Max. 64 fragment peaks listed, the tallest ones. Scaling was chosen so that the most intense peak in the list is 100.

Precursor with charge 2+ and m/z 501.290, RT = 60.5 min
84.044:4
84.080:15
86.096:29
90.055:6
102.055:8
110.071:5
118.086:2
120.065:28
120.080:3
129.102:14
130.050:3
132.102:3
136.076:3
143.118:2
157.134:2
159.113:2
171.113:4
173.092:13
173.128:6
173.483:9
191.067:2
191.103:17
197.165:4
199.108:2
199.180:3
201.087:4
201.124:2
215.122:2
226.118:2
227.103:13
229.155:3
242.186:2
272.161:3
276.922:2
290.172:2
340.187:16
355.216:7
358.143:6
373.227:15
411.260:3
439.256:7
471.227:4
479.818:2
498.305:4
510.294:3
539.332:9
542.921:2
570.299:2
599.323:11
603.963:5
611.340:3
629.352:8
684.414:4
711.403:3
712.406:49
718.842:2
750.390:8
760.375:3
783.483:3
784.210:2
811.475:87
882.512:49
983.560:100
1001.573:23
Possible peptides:
- KLMPEIVAT, near certain, 99%
Modifications: none; Chemical formula: C45H80N10O13S; Calculated monoisotopic mass: 1000.5627 Da; Source protein: Stalled ribosome sensor GCN1 (GCN1, Q92616); Protein positions: 1734-1742; Species: Homo sapiens; Neutral mass: 1000.565 Da; Residues whose order the peaks leave open: K1-L2, P4-E5
Fragment matches:
ion	m/z
imm E-H2O	84.044
imm K-NH3	84.080
imm L/I	86.096
y1-H2O	102.055
y1	120.065
int(VA-CO)	143.118
int(VA)	171.113
y2-H2O	173.092
y2	191.103
int(PE-CO)	199.108
int(PE)	227.103
b2	242.186
y3-H2O	272.161
y3	290.172
int(PEI)	340.187
b3-H2O	355.216
int(MPE)	358.143
b3	373.227
int(PEIV)	439.256
int(LMPE)	471.227
int(PEIVA)	510.294
b5	599.323
y6-H2O	611.340
y6	629.352
a6	684.414
b6	712.406
a7	783.483
b7	811.475
b8	882.512
precursor	1001.573

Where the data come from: The sample analysed here came from Homo sapiens. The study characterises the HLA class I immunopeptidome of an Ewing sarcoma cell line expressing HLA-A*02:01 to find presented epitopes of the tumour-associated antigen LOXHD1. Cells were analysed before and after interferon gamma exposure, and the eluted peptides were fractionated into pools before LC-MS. Sample details: run type: fraction series; strain: SK-N-MC expressing HLA-A*02:01; material: cells; health: Ewing sarcoma; treatment: untreated; extract: HLA class I peptides (bb7.2 immunoprecipitation); fraction: 9. Sample preparation did not include digestion with a protease. The peptides were measured on Orbitrap Fusion.